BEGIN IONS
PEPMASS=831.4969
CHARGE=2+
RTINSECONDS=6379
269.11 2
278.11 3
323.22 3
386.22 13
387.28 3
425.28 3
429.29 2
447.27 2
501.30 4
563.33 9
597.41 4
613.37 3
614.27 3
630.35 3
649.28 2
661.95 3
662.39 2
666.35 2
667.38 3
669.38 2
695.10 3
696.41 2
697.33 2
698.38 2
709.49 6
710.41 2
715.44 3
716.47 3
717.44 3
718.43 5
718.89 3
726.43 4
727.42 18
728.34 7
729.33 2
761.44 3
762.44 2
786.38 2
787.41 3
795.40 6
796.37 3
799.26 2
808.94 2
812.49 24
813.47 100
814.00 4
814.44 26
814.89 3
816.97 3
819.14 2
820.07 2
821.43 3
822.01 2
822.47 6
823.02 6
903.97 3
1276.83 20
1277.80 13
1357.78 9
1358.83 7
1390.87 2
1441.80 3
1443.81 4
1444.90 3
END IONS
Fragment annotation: {"386.22": "y3", "387.28": "y3 13C", "501.30": "y4", "661.95": "y8++", "718.43": "y9++", "761.44": "y6", "762.44": "y6 13C", "1276.83": "b8", "1277.80": "b8 13C", "1390.87": "b9"}
Candidate peptides:
1. LLIEK[+304.2054]FIDNPR (90%)
Chemical formula: C70[13C]7H128N19[15N]O20
Monoisotopic mass: 1660.9819 Da
Error: -1.6 ppm
Cleavages seen: 6 of 10
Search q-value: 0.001
Protein: Propionyl-CoA carboxylase alpha chain, mitochondrial (PCCA, P05165)
Neutral mass: 1660.979 Da
Residues whose order the peaks leave open: E4-K5, F6-I7, P10-R11

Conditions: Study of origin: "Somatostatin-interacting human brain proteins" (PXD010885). Taxon: Homo sapiens. The sample: material: brain frontal lobe extract; clinical group: non-dementia postmortem; extract: streptavidin affinity capture eluate with biotinylated somatostatin peptide baits; mixed baits: SST28, SST14, SST14Δ7–10 control. Cleaved with trypsin. Measured on Orbitrap Fusion ETD (CID). Fragments were measured at unit resolution, so match them within 0.5 m/z.